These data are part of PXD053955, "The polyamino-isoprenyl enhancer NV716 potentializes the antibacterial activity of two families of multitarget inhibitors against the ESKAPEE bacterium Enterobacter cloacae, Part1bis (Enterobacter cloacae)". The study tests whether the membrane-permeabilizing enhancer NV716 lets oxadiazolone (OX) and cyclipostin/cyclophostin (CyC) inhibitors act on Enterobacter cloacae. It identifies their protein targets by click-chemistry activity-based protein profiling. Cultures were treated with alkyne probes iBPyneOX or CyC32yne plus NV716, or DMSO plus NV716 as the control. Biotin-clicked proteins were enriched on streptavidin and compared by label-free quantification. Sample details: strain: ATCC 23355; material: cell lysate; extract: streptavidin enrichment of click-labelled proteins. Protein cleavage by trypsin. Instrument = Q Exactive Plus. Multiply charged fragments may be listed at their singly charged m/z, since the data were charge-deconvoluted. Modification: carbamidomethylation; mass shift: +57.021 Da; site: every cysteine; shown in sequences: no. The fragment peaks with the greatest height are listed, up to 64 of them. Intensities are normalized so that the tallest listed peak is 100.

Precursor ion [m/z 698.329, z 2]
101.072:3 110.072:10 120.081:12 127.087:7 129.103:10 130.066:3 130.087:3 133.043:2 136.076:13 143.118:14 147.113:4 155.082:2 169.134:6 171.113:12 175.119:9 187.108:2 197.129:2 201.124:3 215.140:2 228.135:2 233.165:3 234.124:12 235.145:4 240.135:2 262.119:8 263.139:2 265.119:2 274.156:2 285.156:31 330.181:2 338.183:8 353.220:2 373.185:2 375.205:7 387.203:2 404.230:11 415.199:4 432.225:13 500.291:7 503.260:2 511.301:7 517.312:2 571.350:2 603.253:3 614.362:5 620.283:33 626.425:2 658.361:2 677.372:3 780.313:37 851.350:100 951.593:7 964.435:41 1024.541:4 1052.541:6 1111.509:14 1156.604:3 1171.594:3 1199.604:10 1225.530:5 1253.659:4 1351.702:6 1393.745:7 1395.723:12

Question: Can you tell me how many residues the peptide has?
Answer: The peptide is 12 residues long.

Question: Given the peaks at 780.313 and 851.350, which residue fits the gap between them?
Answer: That is a gap of 71.037, so it matches alanine (A) (residue mass 71.037).

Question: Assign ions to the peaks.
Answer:
- y1 +R, 175.119
- y5, 620.283
- y6 +C, 780.313
- y7 +A, 851.350
- y8 +I, 964.435
- y9 +F, 1111.509
- b2 +GI, 171.113
- b3 +N, 285.156
- b4 +F, 432.225
- y5-NH3, 603.253
- b4-NH3, 415.199
- a2, 143.118
- a4, 404.230
- internal-IN, 228.135
- internal-NF-CO, 234.124
- internal-NF, 262.119
- internal-INF, 375.205
- immonium F, 120.081
- immonium C(cam), 133.043

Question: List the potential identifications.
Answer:
* GINFIACPTCSR: 99%

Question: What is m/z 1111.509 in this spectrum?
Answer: The peak at m/z 1111.509 comes from y9, that is, the last 9 residues (FIACPTCSR), charge 1+.

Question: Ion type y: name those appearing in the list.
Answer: y1, y5, y6, y7, y8 and y9.

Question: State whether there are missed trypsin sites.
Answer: None were missed.

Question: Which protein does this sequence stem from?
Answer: 4-hydroxy-3-methylbut-2-en-1-yl diphosphate synthase (flavodoxin) (ispG, A0AB37VL65), residues 264 to 275.